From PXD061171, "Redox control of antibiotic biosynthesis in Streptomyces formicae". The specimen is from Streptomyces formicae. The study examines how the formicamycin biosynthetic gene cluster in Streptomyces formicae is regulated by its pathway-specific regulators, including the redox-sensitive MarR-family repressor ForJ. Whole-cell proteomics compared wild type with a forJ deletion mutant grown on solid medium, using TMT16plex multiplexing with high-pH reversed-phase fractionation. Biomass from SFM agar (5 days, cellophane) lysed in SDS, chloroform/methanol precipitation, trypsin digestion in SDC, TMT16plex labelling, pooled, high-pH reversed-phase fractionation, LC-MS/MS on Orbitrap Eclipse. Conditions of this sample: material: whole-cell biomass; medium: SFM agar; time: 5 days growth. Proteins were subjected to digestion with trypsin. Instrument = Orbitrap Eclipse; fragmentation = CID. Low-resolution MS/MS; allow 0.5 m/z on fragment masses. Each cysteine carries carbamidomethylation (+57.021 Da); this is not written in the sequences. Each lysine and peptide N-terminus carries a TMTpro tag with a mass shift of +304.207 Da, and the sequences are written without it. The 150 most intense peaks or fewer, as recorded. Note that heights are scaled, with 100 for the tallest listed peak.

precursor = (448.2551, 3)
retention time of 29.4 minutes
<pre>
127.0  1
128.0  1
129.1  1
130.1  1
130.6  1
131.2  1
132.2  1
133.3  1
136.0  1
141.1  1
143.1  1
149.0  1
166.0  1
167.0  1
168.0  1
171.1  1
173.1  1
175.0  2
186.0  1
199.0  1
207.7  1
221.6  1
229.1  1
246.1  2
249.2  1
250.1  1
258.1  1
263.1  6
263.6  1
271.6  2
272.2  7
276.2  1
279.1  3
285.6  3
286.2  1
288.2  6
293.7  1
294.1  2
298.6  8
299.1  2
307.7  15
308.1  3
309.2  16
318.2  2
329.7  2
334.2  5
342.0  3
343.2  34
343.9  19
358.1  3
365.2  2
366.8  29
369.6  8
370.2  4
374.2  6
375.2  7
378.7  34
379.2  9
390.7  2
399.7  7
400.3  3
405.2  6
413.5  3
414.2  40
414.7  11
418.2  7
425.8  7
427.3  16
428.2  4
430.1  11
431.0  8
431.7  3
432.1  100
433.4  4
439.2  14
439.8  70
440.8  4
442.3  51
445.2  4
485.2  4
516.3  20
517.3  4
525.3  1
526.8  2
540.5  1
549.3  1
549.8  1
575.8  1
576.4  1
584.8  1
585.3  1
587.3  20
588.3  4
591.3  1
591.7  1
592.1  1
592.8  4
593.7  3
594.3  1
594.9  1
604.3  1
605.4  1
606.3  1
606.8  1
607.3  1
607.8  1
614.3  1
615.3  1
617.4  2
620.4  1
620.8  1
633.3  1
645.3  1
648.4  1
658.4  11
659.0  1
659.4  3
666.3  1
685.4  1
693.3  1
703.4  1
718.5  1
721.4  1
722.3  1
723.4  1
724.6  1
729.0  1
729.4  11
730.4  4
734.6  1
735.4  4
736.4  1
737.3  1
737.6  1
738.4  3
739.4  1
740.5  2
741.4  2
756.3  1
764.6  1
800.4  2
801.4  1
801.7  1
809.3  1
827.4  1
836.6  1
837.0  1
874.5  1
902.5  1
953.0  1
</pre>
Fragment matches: [(442.3, "b1"), (378.7, "b5^2"), (343.2, "b4^2"), (516.3, "y5"), (587.3, "y6"), (427.3, "y4-H2O"), (307.7, "b3^2"), (729.4, "y8"), (658.4, "y7"), (414.7, "b6^2"), (272.2, "b2^2"), (374.2, "y3"), (730.4, "y8 isotope"), (517.3, "y5 isotope"), (428.2, "y4-H2O isotope"), (445.2, "y4"), (588.3, "y6 isotope"), (738.4, "b5-H2O"), (294.1, "y6^2"), (739.4, "b5-H2O isotope")]
Putative IDs: {"HTAAAAAAQAR": "firm"}
Modifications: only the fixed ones | Molecular formula: C50[13C]7H96N18[15N]2O17 | Calculated mass: 1341.7438 Da | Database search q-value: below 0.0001 | Protein match: Dihydroxyacetone kinase family protein (KY5_5746, A0A291QH07) | Location: 413-423 | Species: Streptomyces formicae | Measured neutral mass: 1341.743 Da